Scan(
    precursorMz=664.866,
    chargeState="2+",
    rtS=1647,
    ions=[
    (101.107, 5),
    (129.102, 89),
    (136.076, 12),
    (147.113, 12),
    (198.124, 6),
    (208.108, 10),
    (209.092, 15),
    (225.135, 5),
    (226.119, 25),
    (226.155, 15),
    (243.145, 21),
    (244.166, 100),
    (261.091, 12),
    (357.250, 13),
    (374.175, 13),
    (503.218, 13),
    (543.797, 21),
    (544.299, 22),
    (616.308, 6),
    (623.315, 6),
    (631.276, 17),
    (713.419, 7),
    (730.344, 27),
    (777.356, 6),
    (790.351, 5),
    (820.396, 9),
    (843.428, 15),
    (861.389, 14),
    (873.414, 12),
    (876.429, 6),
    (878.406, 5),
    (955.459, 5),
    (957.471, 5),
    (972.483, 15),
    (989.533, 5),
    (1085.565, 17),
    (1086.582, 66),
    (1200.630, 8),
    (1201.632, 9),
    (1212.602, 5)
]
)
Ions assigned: 147.113: y1 +K, 244.166: y2 +P, 357.250: y3 +L, 713.419: y6 +EQV, 989.533: y8 +M[+31.9898]I, 1086.582: y9 +P, 543.797: y9++, 1200.630: y10 +N, 243.145: b2 +KN, 616.308: b5 +PM[+31.9898]I, 873.414: b7 +EQ, 972.483: b8 +V, 1085.565: b9 +L, 129.102: y1-H2O, 226.155: y2-H2O, 225.135: b2-H2O, 226.119: b2-NH3, 955.459: b8-NH3, 101.107: a1, 261.091: internal-PM[+31.9898], 374.175: internal-PM[+31.9898]I, 503.218: internal-PM[+31.9898]IE, 631.276: internal-PM[+31.9898]IEQ, 730.344: internal-PM[+31.9898]IEQV, 544.299: y9++ 13C, 1201.632: y10 13C
ID: KNPM[+31.9898]IEQVLPK, very likely, 85%
Modifications: dioxidation on M4
Chemical formula: C58H101N15O18S
Monoisotopic mass: 1327.7170 Da
Bonds covered: 8 of 10
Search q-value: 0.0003

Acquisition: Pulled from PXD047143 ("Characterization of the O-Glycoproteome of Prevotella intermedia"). The biological source of the sample is Prevotella intermedia ATCC 25611 = DSM 20706. Conditions of this sample: strain: ATCC 25611. Proteins were cut into peptides with trypsin. Spectra were acquired on Orbitrap Fusion Lumos.